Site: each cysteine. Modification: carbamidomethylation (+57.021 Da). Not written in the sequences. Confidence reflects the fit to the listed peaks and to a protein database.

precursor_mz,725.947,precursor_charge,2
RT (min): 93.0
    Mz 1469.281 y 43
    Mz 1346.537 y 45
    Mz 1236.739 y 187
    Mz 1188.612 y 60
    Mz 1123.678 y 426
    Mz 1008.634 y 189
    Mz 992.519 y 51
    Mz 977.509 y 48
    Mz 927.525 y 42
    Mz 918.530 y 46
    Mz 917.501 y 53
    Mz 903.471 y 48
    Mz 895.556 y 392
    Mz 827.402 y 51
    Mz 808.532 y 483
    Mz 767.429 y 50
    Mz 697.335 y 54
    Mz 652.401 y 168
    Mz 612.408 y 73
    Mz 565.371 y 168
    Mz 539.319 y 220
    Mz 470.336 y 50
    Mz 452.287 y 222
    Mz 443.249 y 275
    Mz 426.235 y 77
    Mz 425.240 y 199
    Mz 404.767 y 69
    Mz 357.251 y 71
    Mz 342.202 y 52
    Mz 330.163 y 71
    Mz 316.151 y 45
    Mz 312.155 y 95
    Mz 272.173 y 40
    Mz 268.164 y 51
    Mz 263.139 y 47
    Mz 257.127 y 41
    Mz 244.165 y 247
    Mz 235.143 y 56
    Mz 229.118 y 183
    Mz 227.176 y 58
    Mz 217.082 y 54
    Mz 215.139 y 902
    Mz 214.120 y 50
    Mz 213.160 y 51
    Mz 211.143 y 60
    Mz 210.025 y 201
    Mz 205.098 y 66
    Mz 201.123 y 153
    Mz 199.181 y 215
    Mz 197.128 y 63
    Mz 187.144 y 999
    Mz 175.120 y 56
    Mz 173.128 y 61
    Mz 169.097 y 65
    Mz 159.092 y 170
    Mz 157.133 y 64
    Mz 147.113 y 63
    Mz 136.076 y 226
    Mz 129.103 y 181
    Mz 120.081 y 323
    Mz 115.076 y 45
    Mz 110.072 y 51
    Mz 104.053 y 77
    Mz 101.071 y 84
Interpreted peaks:
| m/z | ion |
|---|---|
| 129.103 | y1-18 |
| 147.113 | y1 |
| 173.128 | internal LS-28 |
| 187.144 | a2 |
| 197.128 | b2-18 |
| 199.181 | internal LI-28 |
| 201.123 | internal LS |
| 211.143 | internal LP |
| 215.139 | b2 |
| 227.176 | internal LI |
| 229.118 | internal ID |
| 244.165 | y2 |
| 268.164 | internal PVA |
| 316.151 | internal DLS |
| 342.202 | internal LID |
| 357.251 | y3 |
| 404.767 | y8^2 |
| 425.240 | b4-18 |
| 443.249 | b4 |
| 452.287 | internal PVAAI |
| 470.336 | y4 |
| 565.371 | internal PVAAIL |
| 612.408 | y6 |
| 808.532 | y8 |
| 895.556 | y9 |
| 1008.634 | y10 |
| 1123.678 | y11 |
| 1236.739 | y12 |
Candidates:
* TLIDLSPVAAILPK	99%
Modifications: none | Elemental formula: C68H119N15O19 | Intensity explained: 67% | Source protein: Bis(5'-adenosyl)-triphosphatase ENPP4 (ENPP4, Q9Y6X5) | Organism: Homo sapiens | Order not fixed by the main ion series: T1-L2, P7-V8

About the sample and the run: Organism of origin: Homo sapiens. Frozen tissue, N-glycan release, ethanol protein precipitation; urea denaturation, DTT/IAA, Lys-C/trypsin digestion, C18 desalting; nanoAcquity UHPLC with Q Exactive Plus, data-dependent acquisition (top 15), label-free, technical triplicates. Recorded for this sample: material: lung tissue; clinical group: lung adenocarcinoma tumor; method: nanoLC-MS/MS, Q Exactive Plus, data-dependent, label-free. MS/MS fragmentation: HCD.